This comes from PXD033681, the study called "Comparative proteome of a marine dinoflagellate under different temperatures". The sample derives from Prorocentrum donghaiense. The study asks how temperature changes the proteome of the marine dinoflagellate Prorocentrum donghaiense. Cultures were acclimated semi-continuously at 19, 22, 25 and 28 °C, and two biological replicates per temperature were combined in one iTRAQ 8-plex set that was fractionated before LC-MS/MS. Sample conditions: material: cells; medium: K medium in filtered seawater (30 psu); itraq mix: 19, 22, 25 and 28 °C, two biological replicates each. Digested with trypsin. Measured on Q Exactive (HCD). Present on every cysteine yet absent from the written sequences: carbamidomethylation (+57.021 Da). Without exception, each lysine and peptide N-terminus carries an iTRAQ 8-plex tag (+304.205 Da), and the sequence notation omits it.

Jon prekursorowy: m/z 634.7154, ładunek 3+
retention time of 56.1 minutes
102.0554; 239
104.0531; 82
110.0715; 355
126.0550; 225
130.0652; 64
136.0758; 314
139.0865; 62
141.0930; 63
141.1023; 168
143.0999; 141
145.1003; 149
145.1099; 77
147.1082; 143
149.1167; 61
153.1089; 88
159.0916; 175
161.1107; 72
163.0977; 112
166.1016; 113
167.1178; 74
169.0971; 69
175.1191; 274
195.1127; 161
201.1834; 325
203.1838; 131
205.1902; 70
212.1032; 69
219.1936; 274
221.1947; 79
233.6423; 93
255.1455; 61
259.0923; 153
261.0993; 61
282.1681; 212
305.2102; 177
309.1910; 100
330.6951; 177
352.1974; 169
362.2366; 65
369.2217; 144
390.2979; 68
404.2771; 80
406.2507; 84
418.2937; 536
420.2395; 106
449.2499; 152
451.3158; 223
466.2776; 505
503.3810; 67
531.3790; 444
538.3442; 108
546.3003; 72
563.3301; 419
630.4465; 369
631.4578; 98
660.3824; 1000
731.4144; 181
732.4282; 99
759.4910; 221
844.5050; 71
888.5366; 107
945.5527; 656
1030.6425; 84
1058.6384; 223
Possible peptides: {"LLVEEGLLAPPPPPR": 0.99}
Modifications: only the fixed ones; Cleavages seen: 13 of 14; Precursor neutral mass: 1901.124 Da; Order taken from the database: none
Interpreted peaks: 102.0554 -> imm. E | 141.1023 -> internal AP-CO | 167.1178 -> internal PP-CO | 169.0971 -> internal AP | 175.1191 -> y1+ | 195.1127 -> internal PP | 233.6423 -> y4++ | 255.1455 -> y2-NH3+ | 259.0923 -> internal EE | 282.1681 -> y5++ | 305.2102 -> tag ion | 330.6951 -> y6++ | 352.1974 -> y3-NH3+ | 369.2217 -> y3+ | 390.2979 -> a1+ | 418.2937 -> b1+ | 449.2499 -> y4-NH3+ | 466.2776 -> y4+ | 503.3810 -> a2+ | 531.3790 -> b2+ | 546.3003 -> y5-NH3+ | 563.3301 -> y5+ | 630.4465 -> b3+ | 660.3824 -> y6+ | 731.4144 -> y7+ | 759.4910 -> b4+ | 844.5050 -> y8+ | 888.5366 -> b5+ | 945.5527 -> b6+ | 1030.6425 -> a7+ | 1058.6384 -> b7+